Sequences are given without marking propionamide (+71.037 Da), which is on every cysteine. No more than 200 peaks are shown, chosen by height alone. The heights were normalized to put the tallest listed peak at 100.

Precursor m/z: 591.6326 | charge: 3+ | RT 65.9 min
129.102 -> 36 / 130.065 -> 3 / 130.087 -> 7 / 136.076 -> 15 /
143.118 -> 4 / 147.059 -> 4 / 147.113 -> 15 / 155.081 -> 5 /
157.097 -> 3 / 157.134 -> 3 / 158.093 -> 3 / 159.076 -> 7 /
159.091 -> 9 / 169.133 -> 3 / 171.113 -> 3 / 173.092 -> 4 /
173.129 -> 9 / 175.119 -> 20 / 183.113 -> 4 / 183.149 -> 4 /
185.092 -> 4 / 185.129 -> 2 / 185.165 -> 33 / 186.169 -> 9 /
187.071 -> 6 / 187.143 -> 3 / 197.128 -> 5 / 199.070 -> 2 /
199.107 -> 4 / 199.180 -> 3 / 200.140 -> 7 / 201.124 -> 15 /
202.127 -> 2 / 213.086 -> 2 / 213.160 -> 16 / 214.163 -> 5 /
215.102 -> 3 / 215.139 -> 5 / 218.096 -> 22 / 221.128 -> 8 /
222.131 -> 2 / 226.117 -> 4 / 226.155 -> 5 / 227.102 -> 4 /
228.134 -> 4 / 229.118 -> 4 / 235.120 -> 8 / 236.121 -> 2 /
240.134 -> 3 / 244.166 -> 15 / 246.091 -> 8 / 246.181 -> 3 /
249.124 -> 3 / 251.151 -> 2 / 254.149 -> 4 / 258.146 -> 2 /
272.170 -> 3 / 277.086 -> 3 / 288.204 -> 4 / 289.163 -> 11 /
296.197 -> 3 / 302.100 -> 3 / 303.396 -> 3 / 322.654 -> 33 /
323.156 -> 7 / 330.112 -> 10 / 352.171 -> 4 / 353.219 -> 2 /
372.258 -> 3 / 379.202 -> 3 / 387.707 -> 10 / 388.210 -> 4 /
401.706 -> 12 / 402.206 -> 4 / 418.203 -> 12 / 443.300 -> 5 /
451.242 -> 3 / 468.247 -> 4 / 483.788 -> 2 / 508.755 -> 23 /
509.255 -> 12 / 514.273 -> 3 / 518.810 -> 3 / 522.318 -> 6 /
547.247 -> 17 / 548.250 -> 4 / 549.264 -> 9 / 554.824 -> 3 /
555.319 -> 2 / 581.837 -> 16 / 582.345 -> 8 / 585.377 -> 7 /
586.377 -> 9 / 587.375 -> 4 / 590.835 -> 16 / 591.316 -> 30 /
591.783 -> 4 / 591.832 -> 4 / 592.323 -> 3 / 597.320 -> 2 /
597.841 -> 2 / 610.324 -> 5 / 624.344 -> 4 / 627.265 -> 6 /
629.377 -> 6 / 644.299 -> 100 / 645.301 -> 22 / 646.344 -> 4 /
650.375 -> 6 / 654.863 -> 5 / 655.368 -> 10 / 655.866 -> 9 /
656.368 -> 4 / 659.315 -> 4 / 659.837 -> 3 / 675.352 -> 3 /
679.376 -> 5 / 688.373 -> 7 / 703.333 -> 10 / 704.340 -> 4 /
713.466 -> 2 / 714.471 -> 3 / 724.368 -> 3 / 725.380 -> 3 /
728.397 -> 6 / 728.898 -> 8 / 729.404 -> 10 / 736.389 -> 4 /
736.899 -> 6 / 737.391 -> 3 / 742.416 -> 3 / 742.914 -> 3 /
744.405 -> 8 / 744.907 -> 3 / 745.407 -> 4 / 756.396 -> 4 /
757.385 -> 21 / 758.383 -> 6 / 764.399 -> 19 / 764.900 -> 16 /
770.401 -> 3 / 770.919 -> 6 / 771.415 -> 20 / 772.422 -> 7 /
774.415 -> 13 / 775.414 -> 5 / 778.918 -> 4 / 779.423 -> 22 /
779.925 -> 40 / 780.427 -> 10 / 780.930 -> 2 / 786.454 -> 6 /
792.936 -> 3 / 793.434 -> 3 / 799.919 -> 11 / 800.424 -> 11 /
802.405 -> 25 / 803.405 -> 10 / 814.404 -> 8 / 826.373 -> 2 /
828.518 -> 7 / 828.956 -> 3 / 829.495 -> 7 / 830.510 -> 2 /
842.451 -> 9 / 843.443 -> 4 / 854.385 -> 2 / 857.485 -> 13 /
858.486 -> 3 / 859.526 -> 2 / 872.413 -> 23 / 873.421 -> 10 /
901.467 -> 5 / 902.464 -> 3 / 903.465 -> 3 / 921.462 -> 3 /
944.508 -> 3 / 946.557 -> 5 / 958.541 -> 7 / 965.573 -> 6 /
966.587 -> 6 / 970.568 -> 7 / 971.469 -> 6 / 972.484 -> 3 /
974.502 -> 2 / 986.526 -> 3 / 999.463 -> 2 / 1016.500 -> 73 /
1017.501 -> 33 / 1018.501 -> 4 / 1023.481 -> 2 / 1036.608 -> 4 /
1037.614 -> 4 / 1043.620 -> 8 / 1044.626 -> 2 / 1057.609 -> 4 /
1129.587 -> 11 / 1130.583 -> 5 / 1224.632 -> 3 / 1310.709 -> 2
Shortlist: {"[Carbamyl]-MAFRPGVVDLPEENR": 0.75}
Measured neutral mass: 1771.876 Da
Fragment annotation:
y1	175.119
y2	289.163
y3	418.203
y4	547.247
y5	644.299
y5^2+	322.654
y6	757.385
y7	872.413
y11	1224.632
y13^2+	764.399
y14^2+	799.919
b2	246.091
b4	549.264
b6	703.333
b6^2+	352.171
b7	802.405
b7^2+	401.706
b8	901.467
b8^2+	451.242
b9	1016.500
b9^2+	508.755
b10	1129.587
y1-17	158.093
a1	147.059
a2	218.096
int(GV-28)	129.102
int(PG)	155.081
int(GV)	157.097
int(PE-28)	199.107
int(DL-28)	201.124
int(VD)	215.102
int(PE)	227.102
int(DL)	229.118
int(PGV)	254.149
int(PGVV)	353.219
int(PGVVD)	468.247
int(DL-28) M+1	202.127
y5^2+ M+1	323.156
b7^2+ M+1	402.206
b9^2+ M+1	509.255
y4 M+1	548.250
y5 M+1	645.301
b6 M+1	704.340
y6 M+1	758.383
y13^2+ M+1	764.900
y14^2+ M+1	800.424
b7 M+1	803.405
y7 M+1	873.421
b8 M+1	902.464
b8 M+2	903.465
b9 M+1	1017.501
b9 M+2	1018.501
b10 M+1	1130.583

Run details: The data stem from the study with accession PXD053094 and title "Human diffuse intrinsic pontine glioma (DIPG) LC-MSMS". The specimen is from Homo sapiens. Experimental condition: material: anti-Flag immunoprecipitate from whole-cell lysate; extract: Flag affinity pull-down, SDS-PAGE gel bands. Enzyme: trypsin. MS2 spectra: HCD, acquired on Q Exactive HF.